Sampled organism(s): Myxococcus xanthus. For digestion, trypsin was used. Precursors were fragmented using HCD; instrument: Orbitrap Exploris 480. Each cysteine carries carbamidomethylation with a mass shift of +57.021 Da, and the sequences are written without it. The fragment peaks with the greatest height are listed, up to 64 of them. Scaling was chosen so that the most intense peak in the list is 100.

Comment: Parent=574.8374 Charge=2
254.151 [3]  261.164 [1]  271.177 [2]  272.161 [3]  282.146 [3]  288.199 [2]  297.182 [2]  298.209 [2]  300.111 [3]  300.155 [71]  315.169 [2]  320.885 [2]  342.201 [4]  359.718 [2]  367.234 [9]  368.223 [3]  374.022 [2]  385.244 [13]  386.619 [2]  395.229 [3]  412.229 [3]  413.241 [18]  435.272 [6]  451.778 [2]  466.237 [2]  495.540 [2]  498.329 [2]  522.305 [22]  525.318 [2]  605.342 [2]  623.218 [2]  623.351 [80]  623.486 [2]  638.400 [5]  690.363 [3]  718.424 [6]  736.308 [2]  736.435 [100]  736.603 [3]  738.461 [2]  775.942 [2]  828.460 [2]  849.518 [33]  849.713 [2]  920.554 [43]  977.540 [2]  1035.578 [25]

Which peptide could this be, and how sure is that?
LDALLTSFLR 99%

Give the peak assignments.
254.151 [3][?]  261.164 [1][?]  271.177 [2][y(2)-NH3]  272.161 [3][a(3)]  282.146 [3][b(3)-H2O]  288.199 [2][y(2)]  297.182 [2][?]  298.209 [2][?]  300.111 [3][?]  300.155 [71][b(3)]  315.169 [2][?]  320.885 [2][?]  342.201 [4][?]  359.718 [2][y(6)-H2O++]  367.234 [9][?]  368.223 [3][?]  374.022 [2][?]  385.244 [13][a(4)]  386.619 [2][?]  395.229 [3][b(4)-H2O]  412.229 [3][?]  413.241 [18][b(4)]  435.272 [6][y(3)]  451.778 [2][y(8)-H2O++]  466.237 [2][?]  495.540 [2][?]  498.329 [2][?]  522.305 [22][y(4)]  525.318 [2][?]  605.342 [2][y(5)-H2O]  623.218 [2][?]  623.351 [80][y(5)]  623.486 [2][?]  638.400 [5][?]  690.363 [3][?]  718.424 [6][y(6)-H2O]  736.308 [2][?]  736.435 [100][y(6)]  736.603 [3][?]  738.461 [2][?]  775.942 [2][?]  828.460 [2][?]  849.518 [33][y(7)]  849.713 [2][?]  920.554 [43][y(8)]  977.540 [2][?]  1035.578 [25][y(9)]

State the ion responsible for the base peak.
m/z 736.435 corresponds to y(6), i.e. the last 6 residues (LTSFLR), charge 1+.